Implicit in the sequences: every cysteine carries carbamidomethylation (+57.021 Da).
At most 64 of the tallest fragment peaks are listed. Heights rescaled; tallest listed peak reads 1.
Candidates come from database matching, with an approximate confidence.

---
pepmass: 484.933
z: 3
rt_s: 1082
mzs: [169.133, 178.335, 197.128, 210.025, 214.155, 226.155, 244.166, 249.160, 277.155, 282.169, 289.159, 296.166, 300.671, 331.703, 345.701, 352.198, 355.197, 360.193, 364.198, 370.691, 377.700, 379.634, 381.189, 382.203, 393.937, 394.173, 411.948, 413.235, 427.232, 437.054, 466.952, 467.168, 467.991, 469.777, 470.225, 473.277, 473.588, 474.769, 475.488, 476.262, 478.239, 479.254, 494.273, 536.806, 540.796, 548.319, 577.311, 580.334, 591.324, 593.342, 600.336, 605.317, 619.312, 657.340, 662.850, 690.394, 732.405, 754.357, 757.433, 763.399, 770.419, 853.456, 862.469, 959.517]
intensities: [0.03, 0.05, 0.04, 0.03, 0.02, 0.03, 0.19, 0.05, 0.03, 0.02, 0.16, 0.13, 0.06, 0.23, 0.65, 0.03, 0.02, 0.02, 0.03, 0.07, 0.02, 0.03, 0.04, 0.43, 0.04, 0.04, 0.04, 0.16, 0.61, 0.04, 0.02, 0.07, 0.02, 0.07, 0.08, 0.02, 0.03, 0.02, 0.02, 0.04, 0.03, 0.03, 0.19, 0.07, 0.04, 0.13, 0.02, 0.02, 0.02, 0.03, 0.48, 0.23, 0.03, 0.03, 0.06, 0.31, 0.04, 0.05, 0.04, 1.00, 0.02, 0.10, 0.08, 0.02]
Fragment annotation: 169.133 is internal PV-CO; 197.128 is internal PV; 226.155 is y2-H2O; 244.166 is y2; 249.160 is internal YI-CO; 277.155 is internal YI; 296.166 is b5++; 300.671 is y5++; 345.701 is b6++; 355.197 is y3-H2O; 360.193 is internal PVY; 381.189 is b3; 382.203 is y6++; 427.232 is b7++; 470.225 is y4-NH3; 473.277 is internal IPVY; 474.769 is b8-H2O++; 476.262 is b4-H2O; 479.254 is precursor-NH3+++; 494.273 is b4; 536.806 is y9++; 540.796 is b9++; 591.324 is b5; 600.336 is y5; 605.317 is b10++; 662.850 is y11++; 690.394 is b6; 763.399 is y6; 853.456 is b7; 862.469 is y7; 959.517 is y8
Leading candidate: KHDIPVYINEPK - 0.99
Modifications: none
Calculated mass: 1451.7773 Da
Matched intensity: 75%
Bonds covered: 8 of 11
Protein match: Phosphoribosylglycinamide formyltransferase (purN, P65897)
Protein positions: 50-61
Species: Staphylococcus aureus
Residues whose order the peaks leave open: H2-D3, I8-N9, P11-K12

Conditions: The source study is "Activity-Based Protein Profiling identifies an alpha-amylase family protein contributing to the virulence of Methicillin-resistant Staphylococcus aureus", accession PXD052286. The sample analysed here came from Staphylococcus aureus. Sample details: strain: USA300 JE2; material: cells; medium: tryptic soy agar with 100 mM MgCl2; time: 24 h growth; extract: streptavidin enrichment of probe-labelled proteins. Peptides were generated by digestion with trypsin. Fragmentation: CID; instrument: LTQ Orbitrap.